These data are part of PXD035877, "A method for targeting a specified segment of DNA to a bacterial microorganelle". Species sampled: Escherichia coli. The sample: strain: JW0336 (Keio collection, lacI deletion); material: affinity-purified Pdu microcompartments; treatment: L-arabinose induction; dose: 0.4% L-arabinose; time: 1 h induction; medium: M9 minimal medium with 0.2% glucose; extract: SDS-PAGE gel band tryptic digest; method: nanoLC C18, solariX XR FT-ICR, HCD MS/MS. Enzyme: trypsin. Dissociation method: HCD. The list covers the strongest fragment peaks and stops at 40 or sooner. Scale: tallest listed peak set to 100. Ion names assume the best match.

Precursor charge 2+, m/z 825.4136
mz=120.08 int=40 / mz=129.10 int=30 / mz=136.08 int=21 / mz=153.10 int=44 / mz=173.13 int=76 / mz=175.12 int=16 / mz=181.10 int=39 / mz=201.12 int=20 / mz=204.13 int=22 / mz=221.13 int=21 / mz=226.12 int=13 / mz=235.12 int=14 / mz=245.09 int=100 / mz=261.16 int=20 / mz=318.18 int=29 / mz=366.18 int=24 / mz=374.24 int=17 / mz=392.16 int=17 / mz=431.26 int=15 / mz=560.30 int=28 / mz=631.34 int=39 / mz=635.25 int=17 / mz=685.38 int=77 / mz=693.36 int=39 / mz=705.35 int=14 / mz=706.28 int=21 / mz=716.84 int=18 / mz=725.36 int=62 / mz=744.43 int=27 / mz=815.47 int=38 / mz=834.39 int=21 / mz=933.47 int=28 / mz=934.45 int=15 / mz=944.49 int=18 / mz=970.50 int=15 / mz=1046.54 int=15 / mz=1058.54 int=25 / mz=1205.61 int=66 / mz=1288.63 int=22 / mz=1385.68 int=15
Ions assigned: y2 +NK 261.16 | y3 +L 374.24 | y4 +E[Carbamidomethyl] 560.30 | y5 +A 631.34 | y6 +L 744.43 | y7 +A 815.47 | y8 +E 944.49 | y9 +N 1058.54 | y10 +F 1205.61 | y12++ +PM[Oxidation] 725.36 | b2 +TV 201.12 | y1-H2O 129.10 | y12-CH4SO++ 693.36 | y12-NH3++ 716.84 | a2 173.13 | int PM[Oxidation] 245.09 | int PM[Oxidation]F 392.16 | int PM[Oxidation]FNE 635.25 | int PM[Oxidation]FNEA 706.28 | immonium F 120.08
Possible peptides:
#1 TVPM[Oxidation]FNEALAE[Carbamidomethyl]LNK, favoured